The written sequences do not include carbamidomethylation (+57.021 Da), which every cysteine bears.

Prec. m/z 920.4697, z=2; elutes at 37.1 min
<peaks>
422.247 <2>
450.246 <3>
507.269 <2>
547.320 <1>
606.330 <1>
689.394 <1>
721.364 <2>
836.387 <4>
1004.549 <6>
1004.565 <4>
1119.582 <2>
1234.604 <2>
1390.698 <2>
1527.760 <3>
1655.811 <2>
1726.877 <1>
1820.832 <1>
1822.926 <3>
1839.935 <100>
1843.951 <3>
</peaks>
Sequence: LAAGHGVDDPFAAAISATR
P(correct): 99%
Modified residues: none; Backbone bonds with an ion: 9 of 18; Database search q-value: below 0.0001; Protein: Photosensory histidine protein kinase LovK (lovK, A0A0H3C379); Position in protein: 14-32; Neutral mass: 1838.925 Da
Ion assignments:
450.246	b5
507.269	b6
547.320	y5
606.330	b7
689.394	y7
721.364	b8
836.387	b9
1004.549	y10
1119.582	y11
1234.604	y12
1390.698	y14
1527.760	y15
1655.811	y17
1839.935	p

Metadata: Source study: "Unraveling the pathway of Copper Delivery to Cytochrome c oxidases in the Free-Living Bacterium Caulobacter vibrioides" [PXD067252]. Species: Caulobacter vibrioides NA1000. The sample: strain: NA1000; material: whole cells. The proteins underwent trypsin digestion. Instrument: timsTOF Pro.